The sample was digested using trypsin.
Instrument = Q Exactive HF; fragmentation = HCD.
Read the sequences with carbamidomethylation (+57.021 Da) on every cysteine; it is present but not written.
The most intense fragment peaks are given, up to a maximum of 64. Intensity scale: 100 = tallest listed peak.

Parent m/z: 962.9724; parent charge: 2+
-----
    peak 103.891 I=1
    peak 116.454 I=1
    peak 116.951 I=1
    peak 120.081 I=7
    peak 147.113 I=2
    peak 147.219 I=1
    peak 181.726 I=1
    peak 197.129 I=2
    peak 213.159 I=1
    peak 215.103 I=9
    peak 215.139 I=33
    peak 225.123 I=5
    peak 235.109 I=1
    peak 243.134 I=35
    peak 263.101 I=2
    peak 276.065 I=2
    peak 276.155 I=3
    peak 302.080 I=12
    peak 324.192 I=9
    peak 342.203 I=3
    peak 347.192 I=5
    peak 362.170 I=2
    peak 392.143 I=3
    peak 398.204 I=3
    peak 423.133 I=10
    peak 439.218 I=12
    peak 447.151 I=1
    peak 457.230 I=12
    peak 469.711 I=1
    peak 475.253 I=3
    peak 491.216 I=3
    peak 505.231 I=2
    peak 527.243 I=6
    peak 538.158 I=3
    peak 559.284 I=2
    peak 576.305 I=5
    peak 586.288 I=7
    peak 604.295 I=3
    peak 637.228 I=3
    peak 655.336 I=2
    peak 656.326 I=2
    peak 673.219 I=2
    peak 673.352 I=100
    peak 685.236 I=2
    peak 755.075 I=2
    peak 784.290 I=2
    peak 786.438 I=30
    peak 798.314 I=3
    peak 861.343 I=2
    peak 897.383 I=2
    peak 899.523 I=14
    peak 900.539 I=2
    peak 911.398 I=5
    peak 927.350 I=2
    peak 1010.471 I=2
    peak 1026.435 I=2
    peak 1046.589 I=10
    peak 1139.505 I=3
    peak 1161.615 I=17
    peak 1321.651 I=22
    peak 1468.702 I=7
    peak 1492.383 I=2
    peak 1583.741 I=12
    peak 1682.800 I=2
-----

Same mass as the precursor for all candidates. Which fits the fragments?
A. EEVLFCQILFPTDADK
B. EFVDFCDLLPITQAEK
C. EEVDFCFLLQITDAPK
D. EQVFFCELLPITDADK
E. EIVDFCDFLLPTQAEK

Answer: E (EIVDFCDFLLPTQAEK).

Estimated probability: 99%
What each peak is: 120.081 immonium F; 147.113 y1; 213.159 IV internal; 215.103 VD internal; 215.139 a2; 225.123 b2-H2O; 235.109 DF-CO internal; 243.134 b2; 263.101 DF internal; 276.065 CD internal; 276.155 y2; 324.192 b3-H2O; 342.203 b3; 347.192 y3; 362.170 VDF internal; 398.204 PTQA internal; 423.133 DFC internal; 439.218 b4-H2O; 457.230 b4; 475.253 y4; 527.243 PTQAE internal; 538.158 DFCD internal; 576.305 y5; 586.288 b5-H2O; 604.295 b5; 655.336 y6-H2O; 656.326 y6-NH3; 673.352 y6; 786.438 y7; 861.343 b7-H2O; 899.523 y8; 1026.435 b8; 1046.589 y9; 1139.505 b9; 1161.615 y10; 1321.651 y11; 1468.702 y12; 1583.741 y13; 1682.800 y14